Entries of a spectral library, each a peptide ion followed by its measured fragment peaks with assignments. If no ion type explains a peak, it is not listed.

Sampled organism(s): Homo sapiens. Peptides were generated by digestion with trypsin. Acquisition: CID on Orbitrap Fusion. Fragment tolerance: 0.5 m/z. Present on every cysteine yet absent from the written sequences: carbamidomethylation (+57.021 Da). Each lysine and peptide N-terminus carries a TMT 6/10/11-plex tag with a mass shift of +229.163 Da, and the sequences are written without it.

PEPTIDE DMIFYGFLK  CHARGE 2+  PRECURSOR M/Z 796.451
345.23	405	b1
376.36	504	y1
448.16	152	a2
476.20	604	b2
489.45	317	y2
561.27	231	a3
589.32	800	b3
675.46	108	y4-H2O
693.52	918	y4
736.32	833	b4
787.43	320	parent-H2O²⁺
856.58	786	y5
871.56	145	a5
899.52	612	b5
1003.60	999	y6
1004.70	130	y6 M+1
1103.75	296	b7
1116.85	491	y7
1216.78	246	b8
1247.94	303	y8
Probability correct: 99%